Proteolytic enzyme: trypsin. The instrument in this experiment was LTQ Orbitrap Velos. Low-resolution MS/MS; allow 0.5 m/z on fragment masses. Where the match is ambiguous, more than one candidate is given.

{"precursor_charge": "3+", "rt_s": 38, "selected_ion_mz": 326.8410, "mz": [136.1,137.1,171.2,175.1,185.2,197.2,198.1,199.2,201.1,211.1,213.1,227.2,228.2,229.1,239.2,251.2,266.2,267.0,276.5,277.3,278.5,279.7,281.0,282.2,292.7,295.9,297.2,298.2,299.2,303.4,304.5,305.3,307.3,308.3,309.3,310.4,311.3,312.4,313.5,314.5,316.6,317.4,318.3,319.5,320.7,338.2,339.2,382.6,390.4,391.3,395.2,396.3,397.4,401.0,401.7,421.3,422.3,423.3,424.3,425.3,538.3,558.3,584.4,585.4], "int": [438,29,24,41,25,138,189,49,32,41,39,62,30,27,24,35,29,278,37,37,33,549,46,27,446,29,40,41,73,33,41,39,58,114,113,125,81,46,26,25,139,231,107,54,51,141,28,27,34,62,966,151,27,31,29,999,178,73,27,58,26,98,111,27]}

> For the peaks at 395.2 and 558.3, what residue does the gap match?
Observed 163.1, residue mass 163.1, matched to tyrosine (Y).

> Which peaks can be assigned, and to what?
175.1 = y1 | 338.2 = y2 | 395.2 = y3 | 198.1 = y3(2+) | 558.3 = y4 | 279.7 = y4(2+) | 251.2 = b2 | 308.3 = b3 | 584.4 = b5 | 292.7 = b5(2+) | 421.3 = b4 or y7(2+) | 136.1 = immonium Y | 396.3 = y3 M+1 | 585.4 = b5 M+1

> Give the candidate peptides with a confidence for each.
HLGIYGYR [almost certain, 99%]

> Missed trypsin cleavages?
No site was missed.

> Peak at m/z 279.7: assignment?
Peak at m/z 279.7, assigned y4(2+): the last 4 residues (YGYR), charge 2+.

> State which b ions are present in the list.
b2, b3 and b5.